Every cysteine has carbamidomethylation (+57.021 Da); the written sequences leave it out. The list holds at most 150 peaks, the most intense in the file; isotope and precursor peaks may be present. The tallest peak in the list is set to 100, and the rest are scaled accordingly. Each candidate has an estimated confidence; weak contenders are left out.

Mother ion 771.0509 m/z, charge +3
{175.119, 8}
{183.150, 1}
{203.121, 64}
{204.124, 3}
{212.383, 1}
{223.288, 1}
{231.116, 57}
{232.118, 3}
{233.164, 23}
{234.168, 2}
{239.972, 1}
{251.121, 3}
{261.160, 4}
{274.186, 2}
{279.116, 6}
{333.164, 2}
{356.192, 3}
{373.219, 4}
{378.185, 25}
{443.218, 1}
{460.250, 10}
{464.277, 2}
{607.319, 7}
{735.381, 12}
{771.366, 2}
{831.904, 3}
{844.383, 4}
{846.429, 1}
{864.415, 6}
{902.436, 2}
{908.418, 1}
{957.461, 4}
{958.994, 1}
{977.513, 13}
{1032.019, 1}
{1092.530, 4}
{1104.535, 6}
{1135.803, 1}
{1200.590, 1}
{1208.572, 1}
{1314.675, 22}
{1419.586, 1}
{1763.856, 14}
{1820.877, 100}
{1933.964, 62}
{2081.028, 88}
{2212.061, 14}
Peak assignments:
mz,ion
175.12,y1+
203.12,a2+
204.12,a2+ 13C
231.12,b2+
232.12,b2+ 13C
233.16,int(FI-CO)
234.17,int(FI-CO) 13C
251.12,int(MF-CO)
261.16,int(FI)
279.12,int(MF)
356.19,y3-NH3+
373.22,y3+
378.19,b3+
460.25,y4+
607.32,y5+
735.38,y6+
831.90,y14++
864.42,y7+
902.44,y16-NH3++
977.51,y8+
1032.02,y18-H2O++
1092.53,y9+
1763.86,y15+
1820.88,y16+
1933.96,y17+
2081.03,y18+
2212.06,y19+
Best hit: VMFIGTGERIDDLEQFSPTR (prob. 99%)
Chemical formula: C101H159N27O33S | Calculated mass: 2310.1314 Da | From protein: Signal recognition particle 54 kDa protein (srp54, A0A060HKW9)

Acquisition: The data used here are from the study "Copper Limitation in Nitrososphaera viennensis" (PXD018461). Species sampled: Nitrososphaera viennensis EN76. For digestion, trypsin was used. Mass spectrometer used: Q Exactive Plus. The peak lists were processed by MaxQuant, which moves fragments of known charge to their 1+ m/z.